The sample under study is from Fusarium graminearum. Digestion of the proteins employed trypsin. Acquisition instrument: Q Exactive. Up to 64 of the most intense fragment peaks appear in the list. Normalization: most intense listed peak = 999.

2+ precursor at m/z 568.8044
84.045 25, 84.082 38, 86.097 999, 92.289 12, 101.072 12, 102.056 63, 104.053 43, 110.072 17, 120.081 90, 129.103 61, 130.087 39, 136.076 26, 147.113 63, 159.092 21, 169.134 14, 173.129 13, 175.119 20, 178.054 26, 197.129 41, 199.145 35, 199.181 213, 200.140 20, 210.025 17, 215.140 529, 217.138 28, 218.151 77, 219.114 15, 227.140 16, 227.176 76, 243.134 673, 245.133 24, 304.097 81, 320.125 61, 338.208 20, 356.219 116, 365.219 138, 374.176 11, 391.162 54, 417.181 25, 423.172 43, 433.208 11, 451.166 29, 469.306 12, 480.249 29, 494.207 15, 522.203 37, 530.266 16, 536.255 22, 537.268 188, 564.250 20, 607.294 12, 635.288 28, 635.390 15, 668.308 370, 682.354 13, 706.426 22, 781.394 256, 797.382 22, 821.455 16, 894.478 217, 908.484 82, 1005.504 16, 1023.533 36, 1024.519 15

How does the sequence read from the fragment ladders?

Precursor (2+) at m/z 568.8044: neutral mass 1135.594 Da.

y series | from C-terminus | start H2O + H+ (19.018):
y1 147.113: +128.095 = K
y2 218.151: +71.038 = A
y3 365.219: +147.068 = F
y4 480.249: +115.030 = D
y5 537.268: +57.019 = G
y6 668.308: +131.040 = M
y7 781.394: +113.086 = L/I
y8 894.478: +113.084 = L/I
Delta mass, final y ion to intact peptide (MH+): 242.12 = a gap that could be E + L/I, or K + N

Starting from a proton (1.007), the b series reads from the N-terminus:
b2 243.134: +242.127 = a gap that could be E + L/I, or K + N
b3 356.219: +113.085 = L/I
b4 469.306: +113.087 = L/I

What the steps support is <242.127>LLMGDFAK; they leave the rest open. Read L as L or I.

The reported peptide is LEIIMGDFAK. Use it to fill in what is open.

242.127: LE, 242.127 by calculation
Calculated mass 1135.595 Da; observed 1135.594 Da.

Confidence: 99%
Fragment ions:
y1: 147.113
y2: 218.151
y3: 365.219
y4: 480.249
y5: 537.268
y6: 668.308
y7: 781.394
y8: 894.478
b2: 243.134
b3: 356.219
b4: 469.306
y1-H2O: 129.103
y1-NH3: 130.087
y2-H2O: 200.140
y9-H2O: 1005.504
b3-H2O: 338.208
a2: 215.140
int(II-CO): 199.181
int(IM-CO): 217.138
int(FA): 219.114
int(II): 227.176
int(IM): 245.133
int(MGD): 304.097
int(GDF): 320.125
int(GDFA): 391.162
int(IMGD): 417.181
int(MGDF): 451.166
imm(E-H2O): 84.045
imm(K-NH3): 84.082
imm(L/I): 86.097
imm(E): 102.056
imm(M): 104.053
imm(F): 120.081